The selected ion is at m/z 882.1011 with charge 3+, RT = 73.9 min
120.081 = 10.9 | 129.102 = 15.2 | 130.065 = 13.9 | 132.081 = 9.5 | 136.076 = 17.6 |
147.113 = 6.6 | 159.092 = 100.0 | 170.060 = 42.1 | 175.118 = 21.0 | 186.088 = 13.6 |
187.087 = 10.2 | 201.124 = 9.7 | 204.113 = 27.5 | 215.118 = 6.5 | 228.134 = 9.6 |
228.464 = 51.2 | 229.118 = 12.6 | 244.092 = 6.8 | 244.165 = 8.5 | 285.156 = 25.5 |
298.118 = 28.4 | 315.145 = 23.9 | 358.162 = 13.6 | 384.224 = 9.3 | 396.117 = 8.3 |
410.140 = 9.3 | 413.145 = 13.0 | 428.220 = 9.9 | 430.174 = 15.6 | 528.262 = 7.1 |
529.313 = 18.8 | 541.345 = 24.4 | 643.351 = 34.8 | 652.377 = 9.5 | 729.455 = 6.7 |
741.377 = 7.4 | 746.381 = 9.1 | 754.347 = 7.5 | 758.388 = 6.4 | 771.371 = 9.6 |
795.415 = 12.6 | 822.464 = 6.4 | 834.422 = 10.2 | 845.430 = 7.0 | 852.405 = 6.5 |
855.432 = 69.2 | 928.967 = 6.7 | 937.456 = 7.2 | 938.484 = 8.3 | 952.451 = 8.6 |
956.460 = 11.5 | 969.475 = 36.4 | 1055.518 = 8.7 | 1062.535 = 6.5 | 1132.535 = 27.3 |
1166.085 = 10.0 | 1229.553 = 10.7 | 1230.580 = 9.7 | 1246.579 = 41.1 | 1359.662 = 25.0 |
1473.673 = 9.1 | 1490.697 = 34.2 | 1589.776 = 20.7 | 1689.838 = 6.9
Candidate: WQDLEVGQVVMLNYNPDNPKER (confidence 0.99)
PTMs: none
Elemental formula: C116H178N32O37S
Error: +2.4 ppm
Share of listed intensity explained: 66%
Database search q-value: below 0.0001
Observed mass: 2643.281 Da
Residues whose order the peaks leave open: W1-Q2, L4-V6, G7-Q8, P19-E21
Assigned peaks:
mz,ion
175.118,y(1)
529.313,y(4)
643.351,y(5)
758.388,y(6)
855.432,y(7)
428.220,y(7)^2
969.475,y(8)
1132.535,y(9)
1246.579,y(10)
1359.662,y(11)
1490.697,y(12)
1589.776,y(13)
937.456,y(16)^2
315.145,b(2)
430.174,b(3)
771.371,b(6)
956.460,b(8)
1055.518,b(9)
952.451,y(8)-NH3
1229.553,y(10)-NH3
1473.673,y(12)-NH3
928.967,y(16)-NH3^2
298.118,b(2)-NH3
413.145,b(3)-NH3
754.347,b(6)-NH3
186.088,internal GQ
201.124,internal DL-CO
228.134,internal QV
229.118,internal DL
244.092,internal QD
285.156,internal VGQ
358.162,internal DLE
384.224,internal VGQV
136.076,imm(Y)
159.092,imm(W)

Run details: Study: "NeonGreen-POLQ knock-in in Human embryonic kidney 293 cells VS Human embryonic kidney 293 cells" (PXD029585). Species: Homo sapiens. Sample conditions: strain: HEK-293T; material: nuclear extract; extract: mNeonGreen-Trap immunoprecipitation. Digested with trypsin. Instrument and fragmentation method: Orbitrap Exploris 480, HCD.